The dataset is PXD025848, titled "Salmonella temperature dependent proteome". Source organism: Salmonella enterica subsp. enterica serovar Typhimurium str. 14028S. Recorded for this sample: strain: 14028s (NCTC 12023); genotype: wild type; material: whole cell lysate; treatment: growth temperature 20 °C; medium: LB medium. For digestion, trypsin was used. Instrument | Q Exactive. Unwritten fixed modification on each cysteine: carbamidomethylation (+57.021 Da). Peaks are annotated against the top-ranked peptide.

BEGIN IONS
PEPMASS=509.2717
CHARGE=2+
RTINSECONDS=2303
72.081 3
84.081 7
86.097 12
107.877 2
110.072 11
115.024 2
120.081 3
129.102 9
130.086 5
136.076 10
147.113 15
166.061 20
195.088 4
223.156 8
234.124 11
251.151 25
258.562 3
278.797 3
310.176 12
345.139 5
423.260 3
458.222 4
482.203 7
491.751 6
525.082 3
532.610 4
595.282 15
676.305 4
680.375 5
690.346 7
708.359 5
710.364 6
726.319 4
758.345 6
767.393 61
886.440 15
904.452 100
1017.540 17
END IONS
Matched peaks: [(147.113, "y1+ +K"), (310.176, "y2+ +Y"), (423.260, "y3+ +I"), (767.393, "y7+"), (904.452, "y8+ +H"), (251.151, "b2+ +IH"), (595.282, "b6+"), (129.102, "y1-H2O+"), (130.086, "y1-NH3+"), (886.440, "y8-H2O+"), (223.156, "a2+"), (1017.540, "precursor+"), (195.088, "internal HG"), (345.139, "internal GTAD"), (84.081, "K-NH3 immonium"), (86.097, "L/I immonium"), (110.072, "H immonium"), (136.076, "Y immonium")]
First choice: IHGTADIYK
Conf.: almost certain, 99%
PTMs: none
Molecular formula: C46H72N12O14
Theoretical neutral mass: 1016.5291 Da
Precursor mass error: -0.2 ppm
Intensity explained: 76%
Stretches of unproven order: G3-D6